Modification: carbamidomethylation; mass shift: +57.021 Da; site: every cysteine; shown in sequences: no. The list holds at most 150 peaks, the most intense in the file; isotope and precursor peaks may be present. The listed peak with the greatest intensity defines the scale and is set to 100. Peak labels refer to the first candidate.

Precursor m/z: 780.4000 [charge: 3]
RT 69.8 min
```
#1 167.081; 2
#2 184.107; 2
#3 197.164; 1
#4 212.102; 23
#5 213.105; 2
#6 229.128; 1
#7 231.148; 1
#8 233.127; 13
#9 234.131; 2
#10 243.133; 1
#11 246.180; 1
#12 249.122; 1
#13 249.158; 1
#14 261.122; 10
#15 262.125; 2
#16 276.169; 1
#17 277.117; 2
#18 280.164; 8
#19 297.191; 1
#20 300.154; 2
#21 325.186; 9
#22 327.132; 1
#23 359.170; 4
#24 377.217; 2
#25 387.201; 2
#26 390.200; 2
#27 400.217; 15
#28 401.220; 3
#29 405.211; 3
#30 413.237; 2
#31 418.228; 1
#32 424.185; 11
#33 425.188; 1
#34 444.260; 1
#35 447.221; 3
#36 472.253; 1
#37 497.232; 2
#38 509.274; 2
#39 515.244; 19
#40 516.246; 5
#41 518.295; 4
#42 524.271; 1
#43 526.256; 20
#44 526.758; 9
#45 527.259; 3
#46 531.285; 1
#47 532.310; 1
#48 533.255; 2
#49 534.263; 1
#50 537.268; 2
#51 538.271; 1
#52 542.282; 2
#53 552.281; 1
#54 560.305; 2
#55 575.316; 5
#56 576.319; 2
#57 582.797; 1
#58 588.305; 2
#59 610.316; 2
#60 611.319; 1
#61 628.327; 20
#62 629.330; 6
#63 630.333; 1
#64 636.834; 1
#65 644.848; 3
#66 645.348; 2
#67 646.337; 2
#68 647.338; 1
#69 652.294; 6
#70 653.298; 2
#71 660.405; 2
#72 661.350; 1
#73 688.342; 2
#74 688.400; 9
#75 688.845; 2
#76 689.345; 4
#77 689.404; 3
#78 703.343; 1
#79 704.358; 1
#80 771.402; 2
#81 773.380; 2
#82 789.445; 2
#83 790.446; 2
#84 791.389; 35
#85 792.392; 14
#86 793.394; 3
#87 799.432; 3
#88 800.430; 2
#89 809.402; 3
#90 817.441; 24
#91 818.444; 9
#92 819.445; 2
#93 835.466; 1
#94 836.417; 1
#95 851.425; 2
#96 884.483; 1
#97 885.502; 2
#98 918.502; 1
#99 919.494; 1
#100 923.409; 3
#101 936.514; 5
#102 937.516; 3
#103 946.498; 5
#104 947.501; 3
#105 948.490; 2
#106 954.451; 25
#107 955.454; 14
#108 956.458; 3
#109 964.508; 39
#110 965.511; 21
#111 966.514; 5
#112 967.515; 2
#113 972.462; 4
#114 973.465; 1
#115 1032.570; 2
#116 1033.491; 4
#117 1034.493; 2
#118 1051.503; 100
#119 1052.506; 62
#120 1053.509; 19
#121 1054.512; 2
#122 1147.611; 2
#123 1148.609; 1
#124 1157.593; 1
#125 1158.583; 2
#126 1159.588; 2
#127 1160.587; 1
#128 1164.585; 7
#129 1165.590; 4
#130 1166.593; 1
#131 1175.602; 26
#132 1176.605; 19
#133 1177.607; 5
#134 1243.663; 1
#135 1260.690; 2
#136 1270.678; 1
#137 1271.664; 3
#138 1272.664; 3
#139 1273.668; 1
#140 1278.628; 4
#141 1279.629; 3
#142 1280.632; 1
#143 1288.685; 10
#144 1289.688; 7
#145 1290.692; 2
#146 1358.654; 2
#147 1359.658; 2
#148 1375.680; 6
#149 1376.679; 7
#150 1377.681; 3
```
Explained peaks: nothing assigned
Best hit: unidentified
Neutral mass: 2338.178 Da

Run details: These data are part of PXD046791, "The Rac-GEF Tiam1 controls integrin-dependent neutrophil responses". Species: Mus musculus. Recorded for this sample: material: neutrophils; treatment: fMLP; bait GST-Rac1-G15A; extract: GST-Rac1-G15A pull-down, high-pH reversed-phase fractions. Digest: trypsin. Spectra from Orbitrap Fusion Lumos, fragmentation method HCD.